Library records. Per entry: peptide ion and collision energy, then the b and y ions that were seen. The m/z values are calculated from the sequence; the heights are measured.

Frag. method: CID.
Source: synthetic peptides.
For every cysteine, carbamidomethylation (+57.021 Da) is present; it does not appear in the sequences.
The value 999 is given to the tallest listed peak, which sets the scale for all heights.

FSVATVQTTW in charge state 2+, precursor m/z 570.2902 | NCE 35
#1 [535.251,999] [y4]
#2 [605.329,809] [b6]
#3 [935.483,450] [b9]
#4 [733.388,350] [b7]
#5 [205.097,280] [y1]
#6 [407.193,250] [y3]
#7 [634.320,250] [y5]
#8 [506.261,150] [b5]
#9 [735.367,110] [y6]
#10 [405.213,100] [b4]
#11 [806.404,70] [y7]
#12 [306.145,50] [y2]
#13 [834.436,40] [b8]
#14 [334.176,20] [b3]

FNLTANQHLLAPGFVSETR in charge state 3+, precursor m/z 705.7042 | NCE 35
#1 [446.730,999] [y8^2+]
#2 [870.955,849] [y16^2+]
#3 [927.497,839] [y17^2+]
#4 [892.452,719] [y8]
#5 [612.330,380] [b11^2+]
#6 [820.431,340] [y15^2+]
#7 [1223.653,290] [b11]
#8 [963.489,270] [y9]
#9 [482.248,150] [y9^2+]
#10 [492.241,150] [y4]
#11 [591.310,150] [y5]
#12 [784.913,150] [y14^2+]
#13 [262.119,140] [b2]
#14 [762.902,120] [b14^2+]
#15 [795.400,110] [y7]
#16 [812.436,110] [b15^2+]
#17 [738.378,100] [y6]
#18 [576.812,90] [b10^2+]
#19 [1152.616,90] [b10]
#20 [595.332,80] [y11^2+]
#21 [984.518,80] [y18^2+]
#22 [1076.573,70] [y10]
#23 [375.203,60] [b3]
#24 [689.367,60] [b13^2+]
#25 [276.167,50] [y2]
#26 [538.790,50] [y10^2+]
#27 [547.287,50] [b5]
#28 [661.330,50] [b6]
#29 [663.862,40] [y12^2+]
#30 [920.473,40] [b17^2+]
#31 [476.250,30] [b4]
#32 [520.270,30] [b9^2+]
#33 [405.209,20] [y3]
#34 [727.891,20] [y13^2+]
#35 [855.952,20] [b16^2+]
#36 [926.448,10] [b8]
#37 [1039.532,10] [b9]

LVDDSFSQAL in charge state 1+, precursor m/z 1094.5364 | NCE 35
#1 [963.442,999] [b9]
#2 [892.405,519] [b8]
#3 [677.314,130] [b6]
#4 [764.346,70] [b7]
#5 [882.384,60] [y8]
#6 [530.246,40] [b5]
#7 [652.330,40] [y6]
#8 [443.214,30] [b4]
#9 [565.298,30] [y5]
#10 [981.452,20] [y9]

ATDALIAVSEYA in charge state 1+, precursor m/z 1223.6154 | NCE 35
#1 [1134.568,999] [b11]
#2 [755.430,270] [b8]
#3 [971.504,230] [b10]
#4 [1152.578,110] [y11]
#5 [656.361,100] [b7]
#6 [842.462,90] [b9]
#7 [585.324,60] [b6]
#8 [639.298,50] [y6]
#9 [752.383,30] [y7]
#10 [936.504,10] [y9]
#11 [1051.531,10] [y10]

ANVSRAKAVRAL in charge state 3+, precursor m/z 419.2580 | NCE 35
#1 [535.843,999] [y10^2+]
#2 [486.309,779] [y9^2+]
#3 [599.326,420] [b6]
#4 [529.346,410] [y5]
#5 [592.865,280] [y11^2+]
#6 [186.087,270] [b2]
#7 [399.733,190] [b8^2+]
#8 [442.793,180] [y8^2+]
#9 [458.309,140] [y4]
#10 [527.317,90] [b10^2+]
#11 [285.156,50] [b3]
#12 [359.240,50] [y3]
#13 [528.289,50] [b5]
#14 [265.176,40] [y5^2+]
#15 [364.214,40] [b7^2+]
#16 [364.742,40] [y7^2+]
#17 [449.267,40] [b9^2+]
#18 [562.836,40] [b11^2+]
#19 [329.224,30] [y6^2+]
#20 [372.188,30] [b4]
#21 [727.421,20] [b7]
#22 [728.478,20] [y7]
#23 [657.441,10] [y6]